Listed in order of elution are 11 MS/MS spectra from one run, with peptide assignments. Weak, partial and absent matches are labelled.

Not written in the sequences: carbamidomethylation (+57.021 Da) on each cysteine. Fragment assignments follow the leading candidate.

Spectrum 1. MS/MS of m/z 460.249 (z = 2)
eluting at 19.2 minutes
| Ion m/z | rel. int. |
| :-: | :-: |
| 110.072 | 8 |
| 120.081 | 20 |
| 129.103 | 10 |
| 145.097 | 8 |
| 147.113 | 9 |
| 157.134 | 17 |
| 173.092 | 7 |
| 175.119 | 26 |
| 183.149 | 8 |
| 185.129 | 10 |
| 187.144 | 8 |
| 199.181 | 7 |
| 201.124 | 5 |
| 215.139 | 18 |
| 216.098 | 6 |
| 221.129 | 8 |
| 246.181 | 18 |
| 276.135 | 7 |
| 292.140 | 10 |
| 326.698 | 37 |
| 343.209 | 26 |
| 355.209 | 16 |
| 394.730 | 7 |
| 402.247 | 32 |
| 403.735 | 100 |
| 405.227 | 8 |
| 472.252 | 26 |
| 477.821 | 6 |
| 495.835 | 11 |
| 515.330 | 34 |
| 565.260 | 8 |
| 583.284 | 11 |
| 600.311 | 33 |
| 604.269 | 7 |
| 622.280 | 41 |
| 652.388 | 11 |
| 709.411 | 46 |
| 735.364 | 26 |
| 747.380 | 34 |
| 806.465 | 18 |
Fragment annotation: [(175.12, "y(1)+"), (565.26, "y(5)+"), (622.28, "y(6)+"), (735.36, "y(7)+"), (185.13, "b(2)+"), (604.27, "y(6)-H2O+"), (157.13, "a(2)+")]
First choice: ALIGTSSDR (0.90)

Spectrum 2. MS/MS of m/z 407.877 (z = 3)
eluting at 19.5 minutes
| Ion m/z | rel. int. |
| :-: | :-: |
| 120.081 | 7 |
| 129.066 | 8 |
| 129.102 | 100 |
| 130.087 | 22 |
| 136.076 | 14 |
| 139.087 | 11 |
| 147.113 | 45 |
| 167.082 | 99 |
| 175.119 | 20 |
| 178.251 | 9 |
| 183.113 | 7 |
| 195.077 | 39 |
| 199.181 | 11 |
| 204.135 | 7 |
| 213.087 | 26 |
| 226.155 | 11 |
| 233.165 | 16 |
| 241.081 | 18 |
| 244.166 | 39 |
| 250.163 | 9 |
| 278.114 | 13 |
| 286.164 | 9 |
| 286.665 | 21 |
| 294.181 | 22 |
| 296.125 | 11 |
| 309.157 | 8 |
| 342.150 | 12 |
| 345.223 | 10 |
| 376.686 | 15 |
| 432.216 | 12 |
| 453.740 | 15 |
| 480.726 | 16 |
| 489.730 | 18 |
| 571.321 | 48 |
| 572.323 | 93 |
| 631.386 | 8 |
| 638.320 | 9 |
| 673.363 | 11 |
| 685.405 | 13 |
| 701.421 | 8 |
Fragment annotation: [(147.11, "y(1)+"), (244.17, "y(2)+"), (432.22, "b(7)++"), (489.73, "b(8)++"), (129.10, "y(1)-H2O+"), (130.09, "y(1)-NH3+"), (226.16, "y(2)-H2O+"), (480.73, "b(8)-H2O++"), (199.18, "a(2)+")]
First choice: LIDQLNKDPK with a calcium ion in place of two protons (+37.947 Da); the site is not settled (0.35)

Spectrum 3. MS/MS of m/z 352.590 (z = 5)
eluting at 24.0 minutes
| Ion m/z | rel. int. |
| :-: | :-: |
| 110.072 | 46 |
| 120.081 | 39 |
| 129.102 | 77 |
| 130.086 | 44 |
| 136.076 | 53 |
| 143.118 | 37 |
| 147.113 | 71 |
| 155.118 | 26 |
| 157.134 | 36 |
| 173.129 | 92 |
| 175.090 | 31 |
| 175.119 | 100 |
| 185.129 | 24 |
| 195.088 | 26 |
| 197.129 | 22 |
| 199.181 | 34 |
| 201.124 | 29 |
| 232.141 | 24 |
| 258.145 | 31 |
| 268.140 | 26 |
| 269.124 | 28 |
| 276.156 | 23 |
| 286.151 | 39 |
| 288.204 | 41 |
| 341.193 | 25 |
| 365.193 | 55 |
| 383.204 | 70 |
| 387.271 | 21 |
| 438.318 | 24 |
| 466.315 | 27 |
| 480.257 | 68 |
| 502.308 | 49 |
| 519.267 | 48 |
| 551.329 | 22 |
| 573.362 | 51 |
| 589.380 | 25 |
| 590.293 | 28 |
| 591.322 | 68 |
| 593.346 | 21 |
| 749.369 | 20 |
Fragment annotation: [(147.11, "y(1)+"), (341.19, "y(3)+"), (749.37, "y(7)+"), (286.15, "b(2)+"), (383.20, "b(3)+"), (480.26, "b(4)+"), (129.10, "y(1)-H2O+"), (130.09, "y(1)-NH3+"), (268.14, "b(2)-H2O+"), (269.12, "b(2)-NH3+"), (365.19, "b(3)-H2O+"), (110.07, "immonium H")]
First choice: ERPPVVTVMGHVDHGK with an M+1 precursor (0.85)

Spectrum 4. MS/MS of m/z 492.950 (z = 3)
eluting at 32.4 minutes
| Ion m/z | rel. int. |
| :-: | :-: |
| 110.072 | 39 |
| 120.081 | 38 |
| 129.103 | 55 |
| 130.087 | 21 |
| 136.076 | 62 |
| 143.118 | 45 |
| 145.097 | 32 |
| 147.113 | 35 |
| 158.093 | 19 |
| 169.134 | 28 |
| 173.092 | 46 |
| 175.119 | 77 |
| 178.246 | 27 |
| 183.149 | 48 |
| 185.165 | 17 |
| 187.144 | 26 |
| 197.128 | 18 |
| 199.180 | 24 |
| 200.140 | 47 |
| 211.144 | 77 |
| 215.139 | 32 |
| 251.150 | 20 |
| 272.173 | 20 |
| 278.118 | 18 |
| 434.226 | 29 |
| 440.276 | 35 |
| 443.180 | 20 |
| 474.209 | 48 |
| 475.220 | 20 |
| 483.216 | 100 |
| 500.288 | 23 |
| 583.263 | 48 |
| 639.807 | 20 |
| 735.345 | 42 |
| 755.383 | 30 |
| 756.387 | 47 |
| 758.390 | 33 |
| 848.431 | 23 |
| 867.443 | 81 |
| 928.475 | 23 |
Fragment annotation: [(175.12, "y(1)+"), (440.28, "y(3)+"), (867.44, "y(7)+"), (434.23, "y(7)++"), (173.09, "b(2)+"), (158.09, "y(1)-NH3+"), (145.10, "a(2)+"), (110.07, "immonium H")]
First choice: TAIPLLPSQDHKR with an M+1 precursor (0.65)

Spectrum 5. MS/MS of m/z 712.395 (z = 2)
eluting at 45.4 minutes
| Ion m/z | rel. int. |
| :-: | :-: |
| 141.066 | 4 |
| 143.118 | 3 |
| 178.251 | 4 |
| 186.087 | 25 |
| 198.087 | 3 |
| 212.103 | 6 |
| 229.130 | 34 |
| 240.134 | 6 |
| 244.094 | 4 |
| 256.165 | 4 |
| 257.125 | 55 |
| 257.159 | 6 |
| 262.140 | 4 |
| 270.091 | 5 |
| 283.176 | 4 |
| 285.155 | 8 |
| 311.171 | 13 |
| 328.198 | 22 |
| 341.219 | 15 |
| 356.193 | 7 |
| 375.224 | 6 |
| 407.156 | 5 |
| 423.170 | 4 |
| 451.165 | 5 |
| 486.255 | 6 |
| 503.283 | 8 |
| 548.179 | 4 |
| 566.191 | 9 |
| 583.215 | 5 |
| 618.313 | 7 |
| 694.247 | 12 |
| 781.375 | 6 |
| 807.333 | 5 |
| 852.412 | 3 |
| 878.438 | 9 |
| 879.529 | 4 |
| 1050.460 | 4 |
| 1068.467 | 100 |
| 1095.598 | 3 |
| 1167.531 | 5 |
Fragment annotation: [(341.22, "y(3)+"), (879.53, "y(8)+"), (1095.60, "y(10)+"), (141.07, "b(2)-H2O+"), (198.09, "b(3)-H2O+"), (311.17, "b(4)-H2O+")]
First choice: ASGLDTPQTVIPPK (0.55)

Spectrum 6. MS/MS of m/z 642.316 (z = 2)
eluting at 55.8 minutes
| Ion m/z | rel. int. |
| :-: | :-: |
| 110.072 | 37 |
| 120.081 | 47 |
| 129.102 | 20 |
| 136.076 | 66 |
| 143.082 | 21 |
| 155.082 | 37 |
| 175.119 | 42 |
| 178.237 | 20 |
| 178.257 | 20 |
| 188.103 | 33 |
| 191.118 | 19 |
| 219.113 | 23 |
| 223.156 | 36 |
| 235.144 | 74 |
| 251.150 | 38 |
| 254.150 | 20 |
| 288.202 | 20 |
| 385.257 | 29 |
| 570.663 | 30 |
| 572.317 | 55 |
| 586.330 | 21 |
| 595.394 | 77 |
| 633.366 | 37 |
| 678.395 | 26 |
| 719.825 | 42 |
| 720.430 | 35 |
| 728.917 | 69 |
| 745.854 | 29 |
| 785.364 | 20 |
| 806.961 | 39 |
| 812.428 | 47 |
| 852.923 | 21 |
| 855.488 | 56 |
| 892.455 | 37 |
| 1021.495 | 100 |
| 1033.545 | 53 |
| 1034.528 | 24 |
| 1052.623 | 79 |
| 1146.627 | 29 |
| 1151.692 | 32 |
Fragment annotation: [(175.12, "y(1)+"), (633.37, "y(5)+"), (892.46, "y(8)+"), (1021.50, "y(9)+"), (235.14, "a(2)+"), (120.08, "immonium F"), (136.08, "immonium Y")]
First choice: YVEGDSPFLTR (0.80)

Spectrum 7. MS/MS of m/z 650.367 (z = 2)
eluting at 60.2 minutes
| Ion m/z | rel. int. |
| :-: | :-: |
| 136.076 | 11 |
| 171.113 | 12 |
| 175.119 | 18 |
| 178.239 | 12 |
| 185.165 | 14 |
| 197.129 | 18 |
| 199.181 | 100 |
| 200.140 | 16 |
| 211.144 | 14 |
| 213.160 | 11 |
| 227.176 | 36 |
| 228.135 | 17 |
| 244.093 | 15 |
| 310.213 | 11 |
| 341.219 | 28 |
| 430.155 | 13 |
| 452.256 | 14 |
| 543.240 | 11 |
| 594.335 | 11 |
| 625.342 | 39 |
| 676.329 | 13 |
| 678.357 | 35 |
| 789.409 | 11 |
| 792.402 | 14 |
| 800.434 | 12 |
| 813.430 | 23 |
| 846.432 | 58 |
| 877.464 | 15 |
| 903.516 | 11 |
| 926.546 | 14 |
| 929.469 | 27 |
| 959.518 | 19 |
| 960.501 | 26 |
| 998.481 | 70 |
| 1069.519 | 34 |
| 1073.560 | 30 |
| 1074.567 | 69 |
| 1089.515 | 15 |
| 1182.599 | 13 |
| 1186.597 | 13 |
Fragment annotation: [(676.33, "y(6)+"), (789.41, "y(7)+"), (846.43, "y(8)+"), (959.52, "y(9)+"), (1073.56, "y(10)+"), (227.18, "b(2)+"), (341.22, "b(3)+"), (199.18, "a(2)+")]
First choice: ILNLGLNDNSVK (0.90)

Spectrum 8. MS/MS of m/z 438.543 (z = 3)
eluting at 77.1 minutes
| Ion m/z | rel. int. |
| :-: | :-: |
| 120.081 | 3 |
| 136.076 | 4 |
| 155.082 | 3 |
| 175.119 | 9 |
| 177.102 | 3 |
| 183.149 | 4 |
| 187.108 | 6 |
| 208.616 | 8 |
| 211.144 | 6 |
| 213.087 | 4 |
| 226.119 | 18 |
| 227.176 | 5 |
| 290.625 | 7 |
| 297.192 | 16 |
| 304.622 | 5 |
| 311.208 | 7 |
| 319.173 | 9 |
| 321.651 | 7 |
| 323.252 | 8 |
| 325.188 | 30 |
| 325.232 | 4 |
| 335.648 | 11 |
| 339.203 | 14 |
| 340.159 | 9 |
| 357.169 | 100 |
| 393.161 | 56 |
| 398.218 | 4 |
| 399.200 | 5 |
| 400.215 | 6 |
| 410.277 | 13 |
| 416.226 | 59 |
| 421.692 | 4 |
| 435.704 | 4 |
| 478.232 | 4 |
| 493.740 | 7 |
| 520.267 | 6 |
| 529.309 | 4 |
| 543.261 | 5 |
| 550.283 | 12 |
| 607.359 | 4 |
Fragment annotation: [(175.12, "y(1)+"), (319.17, "y(3)+"), (416.23, "y(4)+"), (208.62, "y(4)++"), (529.31, "y(5)+"), (398.22, "y(4)-H2O+"), (399.20, "y(4)-NH3+"), (177.10, "a(2)+"), (120.08, "immonium F")]
First choice: GFISLNDIPSGR, carrying a calcium ion in place of two protons (+37.947 Da) at an undetermined site (0.40)

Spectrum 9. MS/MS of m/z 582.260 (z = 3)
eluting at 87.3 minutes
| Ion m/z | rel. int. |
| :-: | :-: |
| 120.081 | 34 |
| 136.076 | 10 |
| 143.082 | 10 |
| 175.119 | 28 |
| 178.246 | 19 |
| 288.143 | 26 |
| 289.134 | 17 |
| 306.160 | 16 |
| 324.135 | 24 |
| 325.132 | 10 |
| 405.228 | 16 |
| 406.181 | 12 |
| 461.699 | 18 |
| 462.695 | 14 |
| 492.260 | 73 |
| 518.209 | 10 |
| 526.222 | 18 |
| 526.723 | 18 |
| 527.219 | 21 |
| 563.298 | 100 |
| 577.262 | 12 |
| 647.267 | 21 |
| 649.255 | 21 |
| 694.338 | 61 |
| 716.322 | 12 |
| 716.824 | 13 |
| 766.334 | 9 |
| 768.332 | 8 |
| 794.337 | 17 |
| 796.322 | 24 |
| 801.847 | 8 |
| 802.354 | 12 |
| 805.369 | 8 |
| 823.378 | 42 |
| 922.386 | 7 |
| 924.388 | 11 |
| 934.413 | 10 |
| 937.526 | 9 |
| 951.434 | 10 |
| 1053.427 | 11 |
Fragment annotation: [(175.12, "y(1)+"), (306.16, "y(2)+"), (405.23, "y(3)+"), (492.26, "y(4)+"), (563.30, "y(5)+"), (694.34, "y(6)+"), (823.38, "y(7)+"), (951.43, "y(8)+"), (716.32, "y(12)++"), (801.85, "y(14)++"), (143.08, "b(2)+"), (647.27, "b(7)+"), (794.34, "b(8)+"), (289.13, "y(2)-NH3+"), (805.37, "y(7)-H2O+"), (934.41, "y(8)-NH3+"), (120.08, "immonium F"), (716.82, "y(12)++ M+1"), (802.35, "y(14)++ M+1")]
First choice: AAGNPVDFQEMASVMR with a sodium ion in place of a proton (+21.982 Da) (unlocalised) (0.90)

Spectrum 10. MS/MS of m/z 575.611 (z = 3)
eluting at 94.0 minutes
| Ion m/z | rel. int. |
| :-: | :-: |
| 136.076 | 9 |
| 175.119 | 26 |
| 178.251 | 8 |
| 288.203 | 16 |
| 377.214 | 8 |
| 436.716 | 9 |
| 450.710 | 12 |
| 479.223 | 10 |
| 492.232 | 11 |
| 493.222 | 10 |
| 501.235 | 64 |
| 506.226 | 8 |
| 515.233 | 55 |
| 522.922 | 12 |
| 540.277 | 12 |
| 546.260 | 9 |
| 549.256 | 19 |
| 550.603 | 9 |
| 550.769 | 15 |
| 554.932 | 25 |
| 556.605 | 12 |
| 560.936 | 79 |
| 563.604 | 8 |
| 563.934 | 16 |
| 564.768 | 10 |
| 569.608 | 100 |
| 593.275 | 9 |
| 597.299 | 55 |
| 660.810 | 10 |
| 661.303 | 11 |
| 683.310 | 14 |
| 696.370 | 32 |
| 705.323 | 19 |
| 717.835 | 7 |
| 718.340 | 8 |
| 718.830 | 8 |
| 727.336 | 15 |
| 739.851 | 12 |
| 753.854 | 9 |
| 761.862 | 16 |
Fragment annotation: [(175.12, "y(1)+"), (377.21, "y(3)+"), (540.28, "y(4)+"), (597.30, "y(5)+"), (696.37, "y(6)+"), (727.34, "y(12)++"), (522.92, "y(13)+++"), (556.61, "y(14)+++"), (569.61, "parent-H2O+++"), (136.08, "immonium Y")]
First choice: GTITTIFQEVGYTTR with a calcium ion in place of two protons (+37.947 Da) (unlocalised) (0.40)

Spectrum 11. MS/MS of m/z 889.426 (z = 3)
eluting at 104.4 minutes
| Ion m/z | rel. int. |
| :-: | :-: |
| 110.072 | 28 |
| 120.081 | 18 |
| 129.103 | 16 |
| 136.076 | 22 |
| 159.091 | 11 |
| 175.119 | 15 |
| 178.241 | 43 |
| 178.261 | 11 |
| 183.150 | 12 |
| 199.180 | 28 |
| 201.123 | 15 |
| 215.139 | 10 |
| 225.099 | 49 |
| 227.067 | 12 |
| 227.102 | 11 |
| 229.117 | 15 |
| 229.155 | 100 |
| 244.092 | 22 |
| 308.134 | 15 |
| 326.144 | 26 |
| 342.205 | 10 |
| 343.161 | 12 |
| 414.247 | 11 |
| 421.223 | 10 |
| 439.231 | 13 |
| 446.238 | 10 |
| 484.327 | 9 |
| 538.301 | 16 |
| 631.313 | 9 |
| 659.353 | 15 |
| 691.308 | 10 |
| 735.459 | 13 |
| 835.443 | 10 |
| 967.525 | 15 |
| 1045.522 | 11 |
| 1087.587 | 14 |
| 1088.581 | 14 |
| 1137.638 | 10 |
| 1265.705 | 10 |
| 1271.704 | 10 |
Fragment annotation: [(446.24, "y(4)+"), (835.44, "y(7)+"), (342.21, "b(3)+"), (129.10, "y(1)-H2O+"), (199.18, "a(2)+"), (110.07, "immonium H"), (120.08, "immonium F"), (136.08, "immonium Y"), (159.09, "immonium W")]
First choice: IIDWEAAEMDGYHSVIFLEGNQK with an M+1 precursor (0.50)

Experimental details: Source organism: Moorella thermoacetica ATCC 39073. Conditions of this sample: strain: ATCC 39073. The protein sample was treated with trypsin for digestion. Instrument used: Orbitrap Fusion Lumos. Fragmentation used: HCD.